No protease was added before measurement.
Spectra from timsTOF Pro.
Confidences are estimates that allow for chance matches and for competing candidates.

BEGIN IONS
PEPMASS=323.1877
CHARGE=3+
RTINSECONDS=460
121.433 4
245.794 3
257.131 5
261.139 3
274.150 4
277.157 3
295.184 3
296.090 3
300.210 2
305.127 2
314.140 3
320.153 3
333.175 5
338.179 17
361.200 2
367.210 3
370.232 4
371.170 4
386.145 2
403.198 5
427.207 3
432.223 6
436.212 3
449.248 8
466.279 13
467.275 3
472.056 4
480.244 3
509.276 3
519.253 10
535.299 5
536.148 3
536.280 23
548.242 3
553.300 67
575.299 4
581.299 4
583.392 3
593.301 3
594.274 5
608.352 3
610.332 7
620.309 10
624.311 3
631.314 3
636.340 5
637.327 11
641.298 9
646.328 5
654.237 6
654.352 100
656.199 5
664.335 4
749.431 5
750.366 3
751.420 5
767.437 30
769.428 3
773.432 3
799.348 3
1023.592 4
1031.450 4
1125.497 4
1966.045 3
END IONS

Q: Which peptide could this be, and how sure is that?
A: TVLTSKYR
ID confidence: 99%

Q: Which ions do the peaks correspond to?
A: 338.179 y_2; 466.279 y_3; 553.300 y_4; 277.157 y_4++; 654.352 y_5; 767.437 y_6; 449.248 y_3-NH3; 535.299 y_4-H2O; 536.280 y_4-NH3; 636.340 y_5-H2O; 637.327 y_5-NH3; 749.431 y_6-H2O; 480.244 internal-TSKY

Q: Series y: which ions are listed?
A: y2, y3, y4, y5 and y6.